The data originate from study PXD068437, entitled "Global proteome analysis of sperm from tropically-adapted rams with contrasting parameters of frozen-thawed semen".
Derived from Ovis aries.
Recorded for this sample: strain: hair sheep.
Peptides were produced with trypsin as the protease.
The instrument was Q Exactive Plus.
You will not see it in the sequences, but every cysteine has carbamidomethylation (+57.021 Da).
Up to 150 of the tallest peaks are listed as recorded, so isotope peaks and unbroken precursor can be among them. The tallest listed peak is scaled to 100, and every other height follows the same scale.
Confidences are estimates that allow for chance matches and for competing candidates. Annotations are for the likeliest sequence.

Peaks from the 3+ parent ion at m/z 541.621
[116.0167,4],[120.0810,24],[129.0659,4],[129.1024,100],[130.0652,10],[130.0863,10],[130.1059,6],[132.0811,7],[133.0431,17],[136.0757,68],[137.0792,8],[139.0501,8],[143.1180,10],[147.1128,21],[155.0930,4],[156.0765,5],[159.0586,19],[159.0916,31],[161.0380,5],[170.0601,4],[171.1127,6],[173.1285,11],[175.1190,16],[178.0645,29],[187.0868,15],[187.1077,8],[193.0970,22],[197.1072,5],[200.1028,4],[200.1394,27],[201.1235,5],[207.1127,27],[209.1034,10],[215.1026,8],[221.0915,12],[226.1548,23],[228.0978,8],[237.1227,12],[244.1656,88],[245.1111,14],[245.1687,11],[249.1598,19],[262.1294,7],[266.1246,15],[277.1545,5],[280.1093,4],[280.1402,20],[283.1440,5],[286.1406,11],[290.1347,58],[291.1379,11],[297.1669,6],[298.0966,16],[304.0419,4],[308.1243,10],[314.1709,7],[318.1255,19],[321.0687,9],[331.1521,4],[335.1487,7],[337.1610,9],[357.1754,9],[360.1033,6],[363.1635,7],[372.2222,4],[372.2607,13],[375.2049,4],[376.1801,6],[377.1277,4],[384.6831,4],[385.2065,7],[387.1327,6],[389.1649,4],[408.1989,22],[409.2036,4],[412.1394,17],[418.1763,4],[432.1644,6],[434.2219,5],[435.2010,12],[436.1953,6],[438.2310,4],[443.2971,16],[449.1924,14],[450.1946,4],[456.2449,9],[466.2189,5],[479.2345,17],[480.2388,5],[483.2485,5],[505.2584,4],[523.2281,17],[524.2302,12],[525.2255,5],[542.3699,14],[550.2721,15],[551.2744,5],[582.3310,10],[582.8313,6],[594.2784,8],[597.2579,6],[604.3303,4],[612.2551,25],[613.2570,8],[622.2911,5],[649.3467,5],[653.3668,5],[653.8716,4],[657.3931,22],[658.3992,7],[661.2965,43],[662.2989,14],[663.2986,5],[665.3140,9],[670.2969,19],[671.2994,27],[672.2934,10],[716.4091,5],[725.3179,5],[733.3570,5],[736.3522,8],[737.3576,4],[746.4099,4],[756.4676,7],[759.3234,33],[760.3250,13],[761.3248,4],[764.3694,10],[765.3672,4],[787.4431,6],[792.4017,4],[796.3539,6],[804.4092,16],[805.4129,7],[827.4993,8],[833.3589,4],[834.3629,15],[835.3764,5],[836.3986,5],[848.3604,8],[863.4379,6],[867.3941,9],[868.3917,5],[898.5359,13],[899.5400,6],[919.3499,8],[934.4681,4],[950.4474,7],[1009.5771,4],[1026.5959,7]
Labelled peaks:
y1 +K 147.1128
y2 +P 244.1656
y3 +K 372.2607
y4 +A 443.2971
y6 +DV 657.3931
y7 +V 756.4676
y8 +A 827.4993
y9 +A 898.5359
y10 +Q 1026.5959
y11++ +H 582.3310
y13++ +AA 653.3668
y14++ +W 746.4099
b2 +MW 318.1255
b3 +A 389.1649
b5 +AH 597.2579
b6 +Q 725.3179
b6++ 363.1635
b7 +A 796.3539
b8 +A 867.3941
y1-H2O 129.1024
y1-NH3 130.0863
y2-H2O 226.1548
y10-NH3 1009.5771
a2 290.1347
internal AAH 280.1402
internal AVD 286.1406
internal VDV 314.1709
internal AHQ 337.1610
internal AAVD 357.1754
internal AVDV 385.2065
internal AAHQ 408.1989
internal WAAH 466.2189
imm. W 159.0916
y1-H2O M+1 130.1059
y2 M+1 245.1687
a2 M+1 291.1379
internal AAHQ M+1 409.2036
y11++ M+1 582.8313
y13++ M+1 653.8716
y6 M+1 658.3992
b8 M+1 868.3917
y9 M+1 899.5400
Putative peptide: MWAAHQAAVDVAKPK
P(correct): 0.99
Mods: none
Molecular formula: C73H115N21O19S
Share of listed intensity explained: 36%
Order taken from the database: D10-V11
Likely also present: CCFYNCR/2 at m/z 540.20, with y1 175.1190, b2 321.0687, y2 335.1487, y3 449.1924, y4 612.2551, y5 759.3234, y6 919.3499